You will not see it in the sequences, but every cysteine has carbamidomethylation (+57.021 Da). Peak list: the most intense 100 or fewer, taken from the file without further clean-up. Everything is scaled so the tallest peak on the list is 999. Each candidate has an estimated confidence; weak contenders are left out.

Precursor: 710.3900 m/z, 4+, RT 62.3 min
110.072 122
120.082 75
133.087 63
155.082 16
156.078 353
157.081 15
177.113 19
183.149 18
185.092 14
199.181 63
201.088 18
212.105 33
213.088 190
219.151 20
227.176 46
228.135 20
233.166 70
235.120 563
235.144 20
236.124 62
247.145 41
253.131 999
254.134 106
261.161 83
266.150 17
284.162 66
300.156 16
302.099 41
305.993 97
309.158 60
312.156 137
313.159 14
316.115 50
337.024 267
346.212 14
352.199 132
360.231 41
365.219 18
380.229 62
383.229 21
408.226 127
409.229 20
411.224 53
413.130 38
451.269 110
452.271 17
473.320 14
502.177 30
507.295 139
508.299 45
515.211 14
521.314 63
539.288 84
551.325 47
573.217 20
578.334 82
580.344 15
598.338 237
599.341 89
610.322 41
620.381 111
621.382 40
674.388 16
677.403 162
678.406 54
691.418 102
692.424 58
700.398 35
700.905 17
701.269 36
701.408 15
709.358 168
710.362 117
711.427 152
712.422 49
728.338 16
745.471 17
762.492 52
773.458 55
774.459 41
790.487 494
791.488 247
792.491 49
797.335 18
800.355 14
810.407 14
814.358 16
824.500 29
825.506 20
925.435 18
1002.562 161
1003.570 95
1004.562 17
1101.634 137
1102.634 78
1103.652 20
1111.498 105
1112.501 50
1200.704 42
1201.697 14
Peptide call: LPPNVVAVPDVVQ[+0.9840]AAEDADILIFVVPH
Certainty: probable, 85%
Competing matches: LPPNVVAVPDVVQAAEDADILIFVVPH selected as M+1 - unlikely, 10%
Mods: deamidation on Q13
Elemental formula: C132H208N30O39
Mass error: +3.3 ppm
Bonds covered: 13 of 26
Species: Homo sapiens
Measured neutral mass: 2837.531 Da
Fragment ions (best match):
H immonium	110.072
F immonium	120.082
y1+	156.078
y1+ 13C	157.081
a2+	183.149
int(PD-CO)	185.092
int(IL-CO)	199.181
int(Q[+0.9840]A)	201.088
int(PN)	212.105
int(PD)	213.088
int(FV-CO)	219.151
int(IL)	227.176
int(IF-CO)	233.166
y2-H2O+	235.120
y2-H2O+ 13C	236.124
int(FV)	247.145
y2+	253.131
y2+ 13C	254.134
int(IF)	261.161
int(VQ[+0.9840]A)	300.156
int(DAD)	302.099
int(PPN)	309.158
int(VPD)	312.156
int(VPD) 13C	313.159
int(AED)	316.115
int(FVV)	346.212
y3+	352.199
int(IFV)	360.231
int(PPNV)	408.226
int(PPNV) 13C	409.229
int(VPDV)	411.224
y4+	451.269
y4+ 13C	452.271
int(PPNVV)	507.295
int(PPNVV) 13C	508.299
b5+	521.314
int(PPNVVA)	578.334
int(PNVVAV)	580.344
y5+	598.338
y5+ 13C	599.341
b6+	620.381
b6+ 13C	621.382
b7-NH3+	674.388
b7+	691.418
b7+ 13C	692.424
a8+	762.492
b8-NH3+	773.458
b8-NH3+ 13C	774.459
b8+	790.487
b8+ 13C	791.488
b8+ 13C2	792.491
y7+	824.500
y7+ 13C	825.506
b10+	1002.562
b10+ 13C	1003.570
b11+	1101.634
b11+ 13C	1102.634
b12+	1200.704
b12+ 13C	1201.697

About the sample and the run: The sample was prepared from Homo sapiens. Fragmentation was carried out by HCD.